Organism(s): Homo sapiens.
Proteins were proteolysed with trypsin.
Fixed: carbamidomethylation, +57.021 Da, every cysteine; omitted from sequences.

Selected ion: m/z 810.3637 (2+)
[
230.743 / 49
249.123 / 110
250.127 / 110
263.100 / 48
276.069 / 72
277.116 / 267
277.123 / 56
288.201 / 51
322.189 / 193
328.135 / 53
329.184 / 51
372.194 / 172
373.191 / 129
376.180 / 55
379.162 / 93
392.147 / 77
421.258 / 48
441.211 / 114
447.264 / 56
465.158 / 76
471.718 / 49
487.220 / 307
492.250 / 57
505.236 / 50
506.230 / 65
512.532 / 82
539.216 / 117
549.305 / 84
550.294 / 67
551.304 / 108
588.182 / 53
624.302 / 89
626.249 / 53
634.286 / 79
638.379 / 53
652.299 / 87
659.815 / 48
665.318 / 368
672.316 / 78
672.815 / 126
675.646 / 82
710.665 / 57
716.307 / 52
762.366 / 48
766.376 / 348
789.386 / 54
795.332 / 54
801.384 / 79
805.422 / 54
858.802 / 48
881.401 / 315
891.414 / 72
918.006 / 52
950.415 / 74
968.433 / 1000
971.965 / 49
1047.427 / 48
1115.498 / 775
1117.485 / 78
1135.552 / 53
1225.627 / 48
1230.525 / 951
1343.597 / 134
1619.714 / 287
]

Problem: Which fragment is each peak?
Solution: 322.189 y2 +FR, 421.258 y3 +V, 550.294 y4 +E, 665.318 y5 +D, 766.376 y6 +T, 881.401 y7 +D, 441.211 y7 2+, 968.433 y8 +S, 1115.498 y9 +F, 1230.525 y10 +D, 1343.597 y11 +I, 672.316 y11 2+, 277.116 b2 +EF, 505.236 b4 +ID, 652.299 b5 +F, 950.415 y8-H2O, 372.194 b3-H2O, 487.220 b4-H2O, 634.286 b5-H2O, 249.123 a2, 624.302 a5, 1619.714 parent, 672.815 y11 2+ 13C

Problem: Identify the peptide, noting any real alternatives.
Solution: EFIDFSDTDEVFR, 99%

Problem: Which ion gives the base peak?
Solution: The ion y8 accounts for m/z 968.433: the last 8 residues (SDTDEVFR), charge 1+.

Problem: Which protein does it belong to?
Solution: Exportin-4 (XPO4, Q9C0E2), residues 925 to 937.

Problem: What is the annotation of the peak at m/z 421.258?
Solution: Identity of m/z 421.258: y3 - the last 3 residues (VFR), charge 1+.

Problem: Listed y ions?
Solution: y2, y3, y4, y5, y6, y7, y8, y9, y10 and y11.